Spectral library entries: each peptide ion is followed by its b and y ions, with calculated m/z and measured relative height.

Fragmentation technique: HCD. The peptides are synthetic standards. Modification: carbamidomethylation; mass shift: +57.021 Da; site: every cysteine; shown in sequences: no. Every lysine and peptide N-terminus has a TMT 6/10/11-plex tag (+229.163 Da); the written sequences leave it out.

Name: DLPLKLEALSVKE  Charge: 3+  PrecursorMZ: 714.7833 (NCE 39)
345.197	100	b1+
458.281	47	b2+
505.318	32	y2+
513.342	38	b5++
555.334	7	b3+
569.884	19	b6++
604.387	13	y3+
634.405	55	b7++
668.418	10	b4+
669.924	36	b8++
691.419	33	y4+
726.466	18	b9++
737.966	9	y9++
769.982	18	b10++
804.503	17	y5+
819.516	3	b11++
843.034	33	y11++
875.540	22	y6+
899.576	16	y12++
1004.583	14	y7+
1025.676	2	b5+
1117.667	12	y8+
1267.803	2	b7+
1338.840	2	b8+
1451.924	1	b9+

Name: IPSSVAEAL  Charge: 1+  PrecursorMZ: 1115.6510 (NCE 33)
343.254	100	b1+
440.307	4	b2+
527.339	9	b3+
614.371	21	b4+
713.440	25	b5+
773.404	27	y8+
784.477	20	b6+
913.519	30	b7+
984.556	16	b8+

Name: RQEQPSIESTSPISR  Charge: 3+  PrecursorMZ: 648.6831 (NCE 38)
175.119	38	y1+
193.639	4	b1++
236.648	9	y4++
257.669	8	b2++
262.151	8	y2+
280.164	10	y5++
322.190	71	b3++
375.235	4	y3+
386.219	58	b4++
386.271	6	b1+
434.746	31	b5++
438.725	1	y8++
472.288	37	y4+
478.262	100	b6++
514.330	1	b2+
534.804	27	b7++
559.320	30	y5+
587.309	5	y11++
599.325	59	b8++
642.841	21	b9++
660.367	31	y6+
693.365	13	b10++
736.881	26	b11++
747.400	71	y7+
771.431	22	b4+
785.407	2	b12++
841.949	3	b13++
876.442	65	y8+
885.465	8	b14++
955.516	11	b6+
989.526	20	y9+
1068.600	3	b7+
1076.558	16	y10+
1173.611	19	y11+
1197.642	2	b8+
1301.670	4	y12+